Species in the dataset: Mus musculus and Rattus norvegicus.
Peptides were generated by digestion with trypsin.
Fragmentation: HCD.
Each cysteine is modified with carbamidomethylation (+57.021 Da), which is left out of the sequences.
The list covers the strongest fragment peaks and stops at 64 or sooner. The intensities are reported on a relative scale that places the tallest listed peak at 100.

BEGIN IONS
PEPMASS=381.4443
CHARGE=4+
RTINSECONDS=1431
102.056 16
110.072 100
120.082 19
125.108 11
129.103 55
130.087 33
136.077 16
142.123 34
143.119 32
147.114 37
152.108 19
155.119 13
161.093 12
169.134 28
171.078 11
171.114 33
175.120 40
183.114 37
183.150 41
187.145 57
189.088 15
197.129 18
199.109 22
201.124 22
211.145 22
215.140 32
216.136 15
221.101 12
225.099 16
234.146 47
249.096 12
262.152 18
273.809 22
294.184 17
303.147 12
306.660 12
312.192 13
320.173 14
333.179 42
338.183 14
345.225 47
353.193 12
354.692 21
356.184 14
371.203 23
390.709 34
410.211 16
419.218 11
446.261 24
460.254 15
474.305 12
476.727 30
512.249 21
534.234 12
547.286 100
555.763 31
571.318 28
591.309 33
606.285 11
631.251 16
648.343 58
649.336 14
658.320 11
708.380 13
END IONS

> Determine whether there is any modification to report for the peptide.
No modification to report.

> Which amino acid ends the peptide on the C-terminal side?
Lysine, written K.

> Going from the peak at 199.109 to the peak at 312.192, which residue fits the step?
Subtraction gives 113.083, which matches the residue mass of leucine or isoleucine (L/I) (113.084).

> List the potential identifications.
TPLTSADEHSIHSK (99%)

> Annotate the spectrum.
H immonium = 110.072 | y1-H2O = 129.103 | y2 = 234.146 | y1 = 147.114 | a2 = 171.114 | y1-NH3 = 130.087 | y10++ = 555.763 | b9++ = 476.727 | b6 = 571.318 | y3 = 371.203 | b2 = 199.109 | y9++ = 512.249 | y6++ = 354.692 | b3-H2O = 294.184 | E immonium = 102.056 | y7-H2O++ = 410.211 | y2-H2O = 216.136 | int HSI = 338.183 | y13++++ = 356.184 | int HSI-H2O = 320.173 | y6 = 708.380 | b3 = 312.192 | y3-H2O = 353.193 | y11++ = 606.285 | y7++ = 419.218